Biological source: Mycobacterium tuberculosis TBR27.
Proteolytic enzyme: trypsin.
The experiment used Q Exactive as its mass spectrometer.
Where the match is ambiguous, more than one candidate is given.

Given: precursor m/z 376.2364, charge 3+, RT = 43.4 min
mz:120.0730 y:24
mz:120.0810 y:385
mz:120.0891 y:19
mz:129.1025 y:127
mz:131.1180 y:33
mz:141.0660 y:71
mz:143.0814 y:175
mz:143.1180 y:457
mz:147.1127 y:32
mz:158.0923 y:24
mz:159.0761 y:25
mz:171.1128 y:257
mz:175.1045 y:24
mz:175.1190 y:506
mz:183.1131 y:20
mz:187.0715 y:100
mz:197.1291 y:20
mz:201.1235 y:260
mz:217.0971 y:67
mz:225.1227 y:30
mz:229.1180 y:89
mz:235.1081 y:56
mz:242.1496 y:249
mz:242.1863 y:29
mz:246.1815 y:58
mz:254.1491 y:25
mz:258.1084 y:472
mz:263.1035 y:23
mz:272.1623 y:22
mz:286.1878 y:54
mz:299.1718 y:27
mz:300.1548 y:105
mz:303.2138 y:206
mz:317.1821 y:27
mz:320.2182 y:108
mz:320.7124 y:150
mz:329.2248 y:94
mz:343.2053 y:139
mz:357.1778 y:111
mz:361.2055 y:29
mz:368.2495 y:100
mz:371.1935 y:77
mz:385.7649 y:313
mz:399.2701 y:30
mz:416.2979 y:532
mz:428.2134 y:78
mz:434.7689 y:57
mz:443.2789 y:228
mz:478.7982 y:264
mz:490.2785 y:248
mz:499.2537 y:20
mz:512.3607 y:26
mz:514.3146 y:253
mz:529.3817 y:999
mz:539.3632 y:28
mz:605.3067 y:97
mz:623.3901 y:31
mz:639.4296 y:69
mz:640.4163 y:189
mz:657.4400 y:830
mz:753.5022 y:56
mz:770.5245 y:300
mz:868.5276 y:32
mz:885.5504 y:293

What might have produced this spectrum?
VAADLQILKR (almost certain)

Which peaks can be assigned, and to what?
- y1, 175.1190
- y2, 303.2138
- y3, 416.2979
- y4, 529.3817
- y5, 657.4400
- y5^2, 329.2248
- y6, 770.5245
- y6^2, 385.7649
- y7, 885.5504
- y7^2, 443.2789
- y8^2, 478.7982
- y9^2, 514.3146
- b2, 171.1128
- b3, 242.1496
- b4, 357.1778
- y1-NH3, 158.0923
- y2-NH3, 286.1878
- y3-NH3, 399.2701
- y4-NH3, 512.3607
- y5-NH3, 640.4163
- y5-NH3^2, 320.7124
- y6-NH3, 753.5022
- y7-NH3, 868.5276
- y7-NH3^2, 434.7689
- a2, 143.1180
- internal AA, 143.0814
- internal AD-CO, 159.0761
- internal AD, 187.0715
- internal DL-CO, 201.1235
- internal DL, 229.1180
- internal LK, 242.1863
- internal AAD, 258.1084
- internal ADL, 300.1548
- internal AADL, 371.1935
- internal ADLQ, 428.2134